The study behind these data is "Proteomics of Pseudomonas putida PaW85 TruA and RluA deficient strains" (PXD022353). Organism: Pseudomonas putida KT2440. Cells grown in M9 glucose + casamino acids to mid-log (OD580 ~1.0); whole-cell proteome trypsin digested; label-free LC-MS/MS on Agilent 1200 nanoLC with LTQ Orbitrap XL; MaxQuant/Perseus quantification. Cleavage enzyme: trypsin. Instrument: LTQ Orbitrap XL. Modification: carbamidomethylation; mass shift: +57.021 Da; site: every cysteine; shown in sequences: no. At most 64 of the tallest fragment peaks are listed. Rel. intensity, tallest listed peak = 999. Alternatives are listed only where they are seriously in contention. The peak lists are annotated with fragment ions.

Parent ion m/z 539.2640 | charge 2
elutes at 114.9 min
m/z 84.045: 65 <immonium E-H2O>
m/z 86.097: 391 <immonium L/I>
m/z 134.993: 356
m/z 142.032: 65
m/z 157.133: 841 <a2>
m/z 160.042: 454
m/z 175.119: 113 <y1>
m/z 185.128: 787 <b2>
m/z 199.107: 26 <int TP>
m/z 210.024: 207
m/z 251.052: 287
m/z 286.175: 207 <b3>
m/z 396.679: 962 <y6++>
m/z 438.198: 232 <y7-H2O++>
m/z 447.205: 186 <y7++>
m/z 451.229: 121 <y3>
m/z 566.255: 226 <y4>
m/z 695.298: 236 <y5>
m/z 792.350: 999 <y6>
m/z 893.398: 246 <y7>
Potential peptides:
* ALTPEDFER - firm, 99%
Molecular formula: C47H72N12O17 | Intensity explained: 80% | Cleavages seen: 6 of 8 | Protein: ATP-dependent protease ATPase subunit HslU (hslU, Q88D27) | Species: Pseudomonas putida | Precursor neutral mass: 1076.513 Da | Order not fixed by the main ion series: A1-L2, F7-E8